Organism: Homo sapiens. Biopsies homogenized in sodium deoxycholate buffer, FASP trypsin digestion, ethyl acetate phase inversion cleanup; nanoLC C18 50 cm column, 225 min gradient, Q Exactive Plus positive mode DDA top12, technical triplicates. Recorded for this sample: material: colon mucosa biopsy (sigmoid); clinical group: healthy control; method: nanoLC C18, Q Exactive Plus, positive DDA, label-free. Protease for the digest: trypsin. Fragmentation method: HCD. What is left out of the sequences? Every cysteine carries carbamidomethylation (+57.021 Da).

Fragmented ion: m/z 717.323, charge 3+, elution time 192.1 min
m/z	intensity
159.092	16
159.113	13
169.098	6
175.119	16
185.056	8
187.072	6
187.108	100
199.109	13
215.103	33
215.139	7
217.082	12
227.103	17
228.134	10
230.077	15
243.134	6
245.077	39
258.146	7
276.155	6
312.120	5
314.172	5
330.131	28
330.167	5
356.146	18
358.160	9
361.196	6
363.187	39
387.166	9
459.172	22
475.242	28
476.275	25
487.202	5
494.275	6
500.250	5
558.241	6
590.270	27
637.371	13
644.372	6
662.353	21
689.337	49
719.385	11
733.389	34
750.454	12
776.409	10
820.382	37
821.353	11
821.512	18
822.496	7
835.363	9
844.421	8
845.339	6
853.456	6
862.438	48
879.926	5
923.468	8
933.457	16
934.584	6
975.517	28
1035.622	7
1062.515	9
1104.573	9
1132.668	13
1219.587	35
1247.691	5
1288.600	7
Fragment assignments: y1 (175.119); y2 (361.196); y3 (475.242); y4 (590.270); y5 (689.337); y6 (820.382); y7 (933.457); y8 (1062.515); y10 (1288.600); b2 (228.134); b8-NH3 (845.339); int EPE (356.146); immonium W (159.092)
Best hit: LNFN[+0.9840]GEGEPEELMVDNWR
Conf.: probable, 95%
Monoisotopic mass: 2148.9422 Da
Intensity explained: 24%
Bonds covered: 10 of 17
From protein: Carbonic anhydrase 2 (CA2, P00918)
Protein positions: 228-245
Precursor neutral mass: 2148.947 Da
Order taken from the database: L1-N2, F3-E8, P9-E10